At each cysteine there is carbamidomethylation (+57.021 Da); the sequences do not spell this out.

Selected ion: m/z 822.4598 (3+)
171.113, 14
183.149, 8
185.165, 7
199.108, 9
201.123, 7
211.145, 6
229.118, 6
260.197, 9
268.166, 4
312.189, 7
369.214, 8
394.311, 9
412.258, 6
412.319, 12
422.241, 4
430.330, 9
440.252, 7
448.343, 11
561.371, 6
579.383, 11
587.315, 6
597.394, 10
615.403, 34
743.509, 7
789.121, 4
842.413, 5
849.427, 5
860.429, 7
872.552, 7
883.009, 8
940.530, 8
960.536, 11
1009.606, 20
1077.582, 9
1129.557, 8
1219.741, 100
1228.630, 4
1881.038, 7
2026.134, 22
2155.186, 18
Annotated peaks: {"y2": 260.197, "y7": 743.509, "y8": 872.552, "y9": 1009.606, "y11": 1219.741, "y19": 2026.134, "y21^2": 1077.582, "b2": 199.108, "b3": 312.189, "b4": 369.214, "b5": 440.252, "b6": 587.315, "b9": 860.429, "b5-18": 422.241, "b9-18": 842.413, "b12-18": 1129.557, "b13-18": 1228.630, "a2": 171.113, "a5": 412.258, "int PI-28": 183.149, "int LS": 201.123, "int PI": 211.145, "int PIG": 268.166}
Sequences that fit:
* TPIGAFN(deam)GTLSSVPLHELGTLVIK 0.55
Observed mass: 2464.358 Da

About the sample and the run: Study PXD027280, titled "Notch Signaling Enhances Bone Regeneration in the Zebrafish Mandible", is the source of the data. organism=Danio rerio. Enzymatic digestion was performed using trypsin. Note that the instrument was Q Exactive HF. Note that fragments of known charge are reported as if singly charged.